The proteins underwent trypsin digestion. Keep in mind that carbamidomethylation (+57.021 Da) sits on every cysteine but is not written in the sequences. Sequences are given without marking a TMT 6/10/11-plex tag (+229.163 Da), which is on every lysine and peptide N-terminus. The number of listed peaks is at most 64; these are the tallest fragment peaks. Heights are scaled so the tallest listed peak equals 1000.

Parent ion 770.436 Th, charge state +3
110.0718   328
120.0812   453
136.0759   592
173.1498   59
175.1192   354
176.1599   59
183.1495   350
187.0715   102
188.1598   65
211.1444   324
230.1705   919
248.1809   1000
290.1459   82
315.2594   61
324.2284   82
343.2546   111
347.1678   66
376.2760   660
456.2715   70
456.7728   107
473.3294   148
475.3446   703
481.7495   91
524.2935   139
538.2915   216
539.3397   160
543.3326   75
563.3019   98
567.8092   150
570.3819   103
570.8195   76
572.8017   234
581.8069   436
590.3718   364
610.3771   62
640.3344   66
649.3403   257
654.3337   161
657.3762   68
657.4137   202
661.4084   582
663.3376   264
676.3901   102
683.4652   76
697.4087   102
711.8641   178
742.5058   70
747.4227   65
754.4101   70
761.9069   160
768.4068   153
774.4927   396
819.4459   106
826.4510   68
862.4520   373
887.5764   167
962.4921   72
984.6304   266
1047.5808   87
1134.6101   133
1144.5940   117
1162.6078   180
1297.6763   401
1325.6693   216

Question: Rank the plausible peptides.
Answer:
1. FRENEGLSYPLLADVK: confident, 99%

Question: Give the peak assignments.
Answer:
120.0812,imm(F)
136.0759,imm(Y)
183.1495,int. PL-CO
187.0715,int. EG
211.1444,int. PL
230.1705,tag ion
324.2284,int. PLL
376.2760,y1
475.3446,y2
481.7495,b6 2+
538.2915,b7 2+
572.8017,b8-H2O 2+
581.8069,b8 2+
590.3718,y3
654.3337,b9-H2O 2+
661.4084,y4
663.3376,b9 2+
711.8641,b10 2+
768.4068,b11 2+
774.4927,y5
887.5764,y6
962.4921,b6
984.6304,y7
1134.6101,a8
1144.5940,b8-H2O
1162.6078,b8
1297.6763,a9
1325.6693,b9

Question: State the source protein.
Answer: thioredoxin-dependent peroxiredoxin (Synpcc7942_0642, Q31QJ5), residues 112 to 127.

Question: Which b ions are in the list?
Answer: b6, b7, b8, b9, b10 and b11.

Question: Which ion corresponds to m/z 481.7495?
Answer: That's b6 2+ at m/z 481.7495, in other words the first 6 residues (FRENEG), charge 2+.